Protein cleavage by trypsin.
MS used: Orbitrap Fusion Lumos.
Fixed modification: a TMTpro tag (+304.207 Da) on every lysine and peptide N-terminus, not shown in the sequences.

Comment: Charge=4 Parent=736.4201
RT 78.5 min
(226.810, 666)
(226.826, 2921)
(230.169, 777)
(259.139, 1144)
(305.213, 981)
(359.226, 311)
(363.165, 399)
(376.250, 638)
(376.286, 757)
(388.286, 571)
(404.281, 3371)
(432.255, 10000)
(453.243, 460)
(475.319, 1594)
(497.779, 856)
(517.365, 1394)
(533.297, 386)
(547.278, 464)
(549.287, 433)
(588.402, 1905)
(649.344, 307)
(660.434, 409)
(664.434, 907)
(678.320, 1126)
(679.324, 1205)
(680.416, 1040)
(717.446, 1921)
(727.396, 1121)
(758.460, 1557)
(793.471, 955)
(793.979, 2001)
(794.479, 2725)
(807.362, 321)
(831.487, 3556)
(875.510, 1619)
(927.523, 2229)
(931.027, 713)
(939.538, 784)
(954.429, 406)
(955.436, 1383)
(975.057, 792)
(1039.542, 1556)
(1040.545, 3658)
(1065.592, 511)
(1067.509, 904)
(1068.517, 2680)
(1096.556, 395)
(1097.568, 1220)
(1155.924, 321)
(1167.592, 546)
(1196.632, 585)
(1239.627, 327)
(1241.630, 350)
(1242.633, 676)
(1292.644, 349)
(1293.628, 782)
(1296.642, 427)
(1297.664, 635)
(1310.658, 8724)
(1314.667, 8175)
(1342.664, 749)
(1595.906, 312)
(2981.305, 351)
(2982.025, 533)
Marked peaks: 927.52 y8; 680.42 y9++ +K; 758.46 y11++ +GV; 793.98 y12++ +A; 875.51 y13++ +Y; 939.54 y14++ +Q; 975.06 y15++ +A; 376.25 b1 +A; 475.32 b2 +V; 588.40 b3 +I; 717.45 b4 +E; 831.49 b5 +N; 1065.59 b7 +YA; 931.03 y14-NH3++; 363.17 internal-YAQ; 660.43 internal-AGVK; 305.21 tag ion; 794.48 y12++ isotope
Proposed peptides:
* AVIENYAQYAGVKPEQVLVSR - high, 99%
Formula: C121[13C]14H218N30[15N]4O38
Monoisotopic mass: 2941.6522 Da
Explained intensity: 28%
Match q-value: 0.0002
Order not fixed by the main ion series: G11-V12, P14-R21